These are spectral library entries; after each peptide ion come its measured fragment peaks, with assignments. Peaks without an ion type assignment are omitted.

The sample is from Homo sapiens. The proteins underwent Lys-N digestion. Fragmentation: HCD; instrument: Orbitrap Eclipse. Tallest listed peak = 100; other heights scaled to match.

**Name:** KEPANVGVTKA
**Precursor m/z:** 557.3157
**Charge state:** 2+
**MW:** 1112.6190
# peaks
141.10[3][internal-PA-CO] 169.10[5][internal-PA] 201.12[2][y2-NH3] 218.15[12][y2] 230.15[21][a2]
240.13[51][b2-H2O] 241.12[5][b2-NH3] 258.14[16][b2] 283.14[7][internal-PAN] 319.20[13][y3]
382.21[9][internal-PANV] 426.24[3][b4] 428.75[29][y9²⁺] 439.23[7][internal-PANVG] 475.29[12][y5]
538.30[17][internal-PANVGV] 540.28[3][b5] 548.80[6][precursor-NH3²⁺] 574.35[7][y6] 621.33[5][b6-H2O]
622.32[9][b6-NH3] 639.34[10][b6] 688.39[13][y7] 696.36[9][b7] 759.43[9][y8]
767.44[14][a8] 778.41[4][b8-NH3] 795.43[11][b8] 838.47[6][y9-H2O] 856.48[100][y9]
878.48[3][b9-H2O] 879.46[3][b9-NH3] 896.48[10][b9] 967.52[4][y10-H2O] 985.52[13][y10]
$$$$
Probability: 99%

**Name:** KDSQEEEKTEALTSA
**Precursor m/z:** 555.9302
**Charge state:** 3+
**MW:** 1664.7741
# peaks
159.08[16][y2-H2O] 177.09[100][y2] 226.12[12][b2-H2O] 278.13[10][y3] 302.13[12][internal-TEA]
529.25[10][b9-H2O²⁺] 538.24[8][b9²⁺] 588.27[8][b5] 629.29[18][b11-H2O²⁺] 638.29[28][b11²⁺]
685.82[10][b12-H2O²⁺] 694.83[16][b12²⁺] 699.29[8][b6-H2O] 717.31[20][b6] 736.35[14][b13-H2O²⁺]
846.35[29][b7] 974.45[14][b8]
$$$$
Probability: 99%

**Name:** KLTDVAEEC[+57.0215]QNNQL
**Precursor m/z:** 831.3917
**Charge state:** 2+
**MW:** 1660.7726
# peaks
133.04[29][imm C(cam)] 242.15[58][y2-H2O] 440.25[27][b4-H2O] 458.26[31][b4] 557.34[84][b5]
628.36[76][b6] 701.82[37][b12²⁺] 757.41[59][b7] 886.45[100][b8] 1046.48[33][b9]
1174.55[47][b10]
$$$$
Probability: 99%

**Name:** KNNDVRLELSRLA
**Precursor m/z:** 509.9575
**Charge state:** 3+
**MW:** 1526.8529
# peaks
446.27[5][y4] 455.19[6][b4-NH3] 472.21[12][b4] 504.28[30][precursor-NH3³⁺] 528.83[73][y9²⁺]
559.35[5][y5] 586.34[5][y10²⁺] 643.36[20][y11²⁺] 643.86[20][y11²⁺ iso1] 691.88[10][y12-NH3²⁺]
700.38[100][y12²⁺]
$$$$
Probability: 99%